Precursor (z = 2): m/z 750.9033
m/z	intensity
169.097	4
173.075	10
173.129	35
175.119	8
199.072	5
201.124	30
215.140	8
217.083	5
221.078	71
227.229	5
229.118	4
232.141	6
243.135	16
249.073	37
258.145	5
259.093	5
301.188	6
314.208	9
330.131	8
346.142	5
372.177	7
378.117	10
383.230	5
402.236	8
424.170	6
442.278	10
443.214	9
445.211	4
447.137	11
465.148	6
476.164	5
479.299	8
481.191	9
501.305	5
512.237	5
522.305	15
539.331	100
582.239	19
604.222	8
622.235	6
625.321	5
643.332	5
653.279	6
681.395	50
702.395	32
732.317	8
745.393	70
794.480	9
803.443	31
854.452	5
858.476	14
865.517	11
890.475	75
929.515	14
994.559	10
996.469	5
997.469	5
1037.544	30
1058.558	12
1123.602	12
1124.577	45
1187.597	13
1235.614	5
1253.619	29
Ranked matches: {"SIIEEAIPM(+15.99)VTGPK": "90%", "SIIEEAIP(+15.99)MVTGPK": "5%"}
Chemical formula: C66H113N15O22S | Share of listed intensity explained: 34% | Cleavages seen: 9 of 13 | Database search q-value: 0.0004
Matched peaks under the best match:
169.097	4	?
173.075	10	?
173.129	35	a2
175.119	8	?
199.072	5	?
201.124	30	b2
215.140	8	?
217.083	5	?
221.078	71	?
227.229	5	?
229.118	4	?
232.141	6	?
243.135	16	?
249.073	37	?
258.145	5	internal VTG
259.093	5	?
301.188	6	y3
314.208	9	b3
330.131	8	internal EEA
346.142	5	?
372.177	7	internal IEE
378.117	10	?
383.230	5	?
402.236	8	y4
424.170	6	?
442.278	10	?
443.214	9	internal IEEA
445.211	4	internal PM(+15.99)VT
447.137	11	?
465.148	6	?
476.164	5	?
479.299	8	?
481.191	9	?
501.305	5	y5
512.237	5	?
522.305	15	?
539.331	100	?
582.239	19	?
604.222	8	?
622.235	6	?
625.321	5	b6-H2O
643.332	5	b6
653.279	6	?
681.395	50	y7-CH4SO
702.395	32	?
732.317	8	?
745.393	70	y7
794.480	9	y8-CH4SO
803.443	31	?
854.452	5	?
858.476	14	y8
865.517	11	y9-CH4SO
890.475	75	?
929.515	14	y9
994.559	10	y10-CH4SO
996.469	5	?
997.469	5	?
1037.544	30	?
1058.558	12	y10
1123.602	12	y11-CH4SO
1124.577	45	?
1187.597	13	y11
1235.614	5	?
1253.619	29	?

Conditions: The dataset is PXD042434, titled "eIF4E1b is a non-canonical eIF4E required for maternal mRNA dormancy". Sample from Danio rerio. Digest: trypsin. Fragmentation technique: HCD.